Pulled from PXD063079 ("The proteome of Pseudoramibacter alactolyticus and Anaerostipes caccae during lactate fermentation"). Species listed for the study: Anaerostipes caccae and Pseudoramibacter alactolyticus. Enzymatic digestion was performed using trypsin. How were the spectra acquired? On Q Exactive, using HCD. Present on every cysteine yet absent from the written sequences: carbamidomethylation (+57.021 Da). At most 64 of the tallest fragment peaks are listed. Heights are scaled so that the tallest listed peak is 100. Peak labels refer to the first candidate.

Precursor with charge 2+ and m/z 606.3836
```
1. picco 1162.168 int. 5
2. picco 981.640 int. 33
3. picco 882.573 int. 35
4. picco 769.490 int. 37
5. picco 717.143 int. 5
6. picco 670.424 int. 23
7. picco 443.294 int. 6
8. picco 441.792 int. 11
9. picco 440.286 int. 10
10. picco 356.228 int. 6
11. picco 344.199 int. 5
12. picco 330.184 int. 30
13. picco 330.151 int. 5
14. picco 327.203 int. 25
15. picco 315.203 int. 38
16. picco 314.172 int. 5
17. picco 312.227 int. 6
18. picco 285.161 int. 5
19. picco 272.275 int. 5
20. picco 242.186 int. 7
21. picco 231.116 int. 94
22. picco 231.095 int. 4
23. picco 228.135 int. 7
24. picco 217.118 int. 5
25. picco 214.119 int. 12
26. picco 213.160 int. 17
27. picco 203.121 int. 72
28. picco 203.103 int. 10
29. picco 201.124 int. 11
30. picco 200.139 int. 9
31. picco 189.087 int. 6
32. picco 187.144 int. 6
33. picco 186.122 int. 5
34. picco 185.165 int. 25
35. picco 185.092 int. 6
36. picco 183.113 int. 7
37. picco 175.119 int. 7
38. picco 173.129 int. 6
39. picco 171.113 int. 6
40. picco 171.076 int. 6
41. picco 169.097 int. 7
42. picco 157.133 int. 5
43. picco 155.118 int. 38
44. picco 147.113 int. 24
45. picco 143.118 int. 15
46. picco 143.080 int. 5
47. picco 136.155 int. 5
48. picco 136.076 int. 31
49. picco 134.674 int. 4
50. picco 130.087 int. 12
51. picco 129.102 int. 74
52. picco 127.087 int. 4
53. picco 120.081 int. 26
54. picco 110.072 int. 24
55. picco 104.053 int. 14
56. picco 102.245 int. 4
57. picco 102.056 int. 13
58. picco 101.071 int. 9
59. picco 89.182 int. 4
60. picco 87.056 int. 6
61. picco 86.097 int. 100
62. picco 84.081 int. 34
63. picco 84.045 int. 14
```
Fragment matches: 147.113 y1 +K | 315.203 y3 +PA | 443.294 y4 +K | 670.424 y6 +NL | 769.490 y7 +V | 882.573 y8 +L | 441.792 y8++ | 981.640 y9 +V | 231.116 b2 +VM | 330.184 b3 +V | 129.102 y1-H2O | 130.087 y1-NH3 | 200.139 y2-H2O | 201.124 y2-NH3 | 327.203 y6-NH3++ | 203.121 a2 | 169.097 int(PA) | 185.165 int(VL-CO) | 186.122 int(VN-CO) | 213.160 int(VL) | 214.119 int(VN) | 228.135 int(NL) | 242.186 int(LK) | 312.227 int(VLV) | 344.199 int(MVL) | 356.228 int(NLK) | 440.286 int(LVNL) | 84.081 imm(K-NH3) | 86.097 imm(L/I) | 87.056 imm(N) | 104.053 imm(M)
Peptide matches:
1) VMVLVNLKPAK (99%)
Mods: none
Molecular formula: C56H102N14O13S
Theoretical neutral mass: 1210.7472 Da
Precursor mass error: +4.5 ppm
Share of listed intensity explained: 73%
Bonds covered: 7 of 10
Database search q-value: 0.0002
Species: Anaerostipes caccae
Order taken from the database: V1-M2, N6-L7, P9-A10